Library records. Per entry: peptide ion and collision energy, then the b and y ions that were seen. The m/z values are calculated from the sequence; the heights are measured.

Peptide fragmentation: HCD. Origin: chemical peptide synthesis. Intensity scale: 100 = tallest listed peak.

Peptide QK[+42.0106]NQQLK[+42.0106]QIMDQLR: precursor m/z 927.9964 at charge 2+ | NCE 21
ion 175.119: 41 [y1]
ion 288.203: 11 [y2]
ion 299.171: 26 [b2]
ion 413.214: 8 [b3]
ion 416.262: 26 [y3]
ion 531.289: 51 [y4]
ion 541.273: 9 [b4]
ion 662.329: 100 [y5]
ion 775.413: 50 [y6]
ion 778.914: 14 [y12++]
ion 782.416: 16 [b6]
ion 903.472: 85 [y7]
ion 952.521: 27 [b7]
ion 1073.577: 82 [y8]
ion 1186.661: 38 [y9]
ion 1193.664: 14 [b9]
ion 1314.720: 31 [y10]
ion 1556.821: 34 [y12]

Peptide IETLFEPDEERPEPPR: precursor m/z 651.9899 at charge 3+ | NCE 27
ion 243.134: 32 [b2]
ion 344.182: 15 [b3]
ion 369.224: 13 [y3]
ion 376.214: 1 [y6++]
ion 440.735: 4 [y7++]
ion 457.266: 2 [b4]
ion 505.257: 7 [y8++]
ion 562.770: 1 [y9++]
ion 595.320: 2 [y5]
ion 611.297: 51 [y10++]
ion 675.818: 31 [y11++]
ion 749.352: 95 [y12++]
ion 805.894: 30 [y13++]
ion 856.418: 100 [y14++]
ion 920.939: 16 [y15++]

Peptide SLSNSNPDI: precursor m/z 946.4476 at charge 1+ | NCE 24
ion 201.123: 4 [b2]
ion 344.182: 63 [y3]
ion 402.198: 11 [b4]
ion 458.225: 34 [y4]
ion 489.230: 11 [b5]
ion 545.257: 10 [y5]
ion 603.273: 100 [b6]
ion 659.299: 9 [y6]
ion 700.326: 9 [b7]
ion 746.332: 32 [y7]
ion 815.353: 22 [b8]

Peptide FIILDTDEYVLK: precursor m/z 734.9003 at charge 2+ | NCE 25
ion 147.113: 4 [y1]
ion 260.197: 7 [y2]
ion 261.160: 100 [b2]
ion 359.265: 3 [y3]
ion 374.244: 45 [b3]
ion 487.328: 7 [b4]
ion 522.329: 4 [y4]
ion 602.355: 4 [b5]
ion 604.824: 20 [y10++]
ion 651.371: 4 [y5]
ion 661.366: 1 [y11++]
ion 766.398: 8 [y6]
ion 867.446: 17 [y7]
ion 982.473: 70 [y8]
ion 1095.557: 74 [y9]
ion 1208.641: 80 [y10]
ion 1321.725: 2 [y11]

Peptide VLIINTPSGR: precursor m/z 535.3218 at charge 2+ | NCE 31
ion 175.119: 2 [y1]
ion 213.160: 88 [b2]
ion 326.244: 29 [b3]
ion 416.225: 29 [y4]
ion 429.246: 2 [y8++]
ion 439.328: 3 [b4]
ion 517.273: 23 [y5]
ion 631.316: 98 [y6]
ion 744.400: 100 [y7]
ion 857.484: 81 [y8]
ion 970.568: 7 [y9]

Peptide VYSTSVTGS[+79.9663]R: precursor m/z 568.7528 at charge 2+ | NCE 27
ion 175.119: 3 [y1]
ion 263.139: 55 [b2]
ion 342.117: 1 [y2]
ion 350.171: 12 [b3]
ion 399.139: 3 [y3]
ion 437.687: 2 [y8++]
ion 500.186: 16 [y4]
ion 538.251: 2 [b5]
ion 599.255: 12 [y5]
ion 637.319: 1 [b6]
ion 686.287: 23 [y6]
ion 787.335: 23 [y7]
ion 874.367: 100 [y8]
ion 1037.430: 13 [y9]

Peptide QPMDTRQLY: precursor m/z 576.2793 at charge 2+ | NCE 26
ion 182.081: 100 [y1]
ion 226.119: 2 [b2]
ion 295.165: 21 [y2]
ion 357.159: 2 [b3]
ion 365.171: 14 [b6++]
ion 423.224: 2 [y3]
ion 463.724: 12 [y7++]
ion 512.250: 18 [y8++]
ion 579.325: 27 [y4]
ion 680.373: 59 [y5]
ion 729.335: 6 [b6]
ion 795.400: 50 [y6]
ion 926.440: 51 [y7]
ion 1023.493: 5 [y8]

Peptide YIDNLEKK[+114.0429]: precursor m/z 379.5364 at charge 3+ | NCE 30
ion 261.156: 67 [y1]
ion 277.155: 82 [b2]
ion 316.192: 10 [y4++]
ion 389.251: 96 [y2]
ion 392.182: 34 [b3]
ion 506.225: 30 [b4]
ion 518.293: 77 [y3]
ion 619.309: 14 [b5]
ion 631.377: 100 [y4]
ion 745.420: 41 [y5]
ion 860.447: 74 [y6]

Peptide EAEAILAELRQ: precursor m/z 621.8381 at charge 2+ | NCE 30
ion 147.076: 18 [y1]
ion 201.087: 28 [b2]
ion 303.178: 7 [y2]
ion 330.130: 17 [b3]
ion 401.167: 22 [b4]
ion 416.262: 17 [y3]
ion 514.251: 11 [b5]
ion 545.304: 21 [y4]
ion 616.341: 61 [y5]
ion 627.335: 3 [b6]
ion 729.425: 100 [y6]
ion 842.509: 30 [y7]
ion 913.547: 21 [y8]
ion 1042.589: 9 [y9]
ion 1096.600: 5 [b10]

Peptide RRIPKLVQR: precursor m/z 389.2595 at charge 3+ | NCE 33
ion 157.108: 20 [b2++]
ion 175.119: 100 [y1]
ion 303.178: 15 [y2]
ion 313.210: 7 [b2]
ion 326.224: 15 [b5++]
ion 370.742: 7 [y6++]
ion 382.766: 7 [b6++]
ion 402.246: 49 [y3]
ion 432.301: 17 [b7++]
ion 496.330: 22 [b8++]
ion 505.335: 20 [y8++]
ion 515.330: 59 [y4]
ion 523.346: 12 [b4]
ion 643.425: 15 [y5]
ion 740.478: 17 [y6]

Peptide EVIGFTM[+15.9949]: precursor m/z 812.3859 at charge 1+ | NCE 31
ion 166.053: 33 [y1]
ion 229.118: 24 [b2]
ion 267.101: 100 [y2]
ion 399.224: 13 [b4]
ion 414.169: 20 [y3]
ion 471.191: 17 [y4]
ion 546.292: 7 [b5]
ion 584.275: 19 [y5]

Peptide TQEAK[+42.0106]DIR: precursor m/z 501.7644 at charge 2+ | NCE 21
ion 175.119: 4 [y1]
ion 230.114: 68 [b2]
ion 288.203: 28 [y2]
ion 359.156: 13 [b3]
ion 403.230: 8 [y3]
ion 430.193: 5 [b4]
ion 451.241: 9 [y7++]
ion 573.336: 9 [y4]
ion 600.299: 2 [b5]
ion 644.373: 25 [y5]
ion 715.326: 11 [b6]
ion 773.415: 100 [y6]
ion 828.410: 2 [b7]
ion 901.474: 2 [y7]